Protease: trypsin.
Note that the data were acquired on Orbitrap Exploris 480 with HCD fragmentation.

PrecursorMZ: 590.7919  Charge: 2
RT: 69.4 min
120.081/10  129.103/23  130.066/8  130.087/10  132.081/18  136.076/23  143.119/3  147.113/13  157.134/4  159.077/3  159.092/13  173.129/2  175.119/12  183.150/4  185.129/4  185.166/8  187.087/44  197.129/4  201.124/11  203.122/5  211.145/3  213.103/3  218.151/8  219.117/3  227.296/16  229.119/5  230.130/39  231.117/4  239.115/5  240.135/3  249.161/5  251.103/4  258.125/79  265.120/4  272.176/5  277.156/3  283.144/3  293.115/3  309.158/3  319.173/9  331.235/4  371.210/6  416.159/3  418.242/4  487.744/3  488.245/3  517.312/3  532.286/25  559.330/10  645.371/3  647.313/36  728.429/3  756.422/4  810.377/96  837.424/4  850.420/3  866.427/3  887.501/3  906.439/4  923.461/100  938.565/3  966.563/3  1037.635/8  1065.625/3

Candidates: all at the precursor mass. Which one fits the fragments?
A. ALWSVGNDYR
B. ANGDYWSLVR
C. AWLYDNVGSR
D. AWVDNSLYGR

AWLYDNVGSR, choice C. Matched ions (b and y): 4 for A, 1 for B, 9 for C and 3 for D.

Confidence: near certain, 99%
Explained peaks: 923.461: y8; 810.377: y7; 258.125: b2; 230.130: a2; 647.313: y6; 532.286: y5; 136.076: immonium Y; 159.092: immonium W; 175.119: y1; 319.173: y3; 371.210: b3; 249.161: internal LY-CO; 418.242: y4; 906.439: y8-NH3; 277.156: internal LY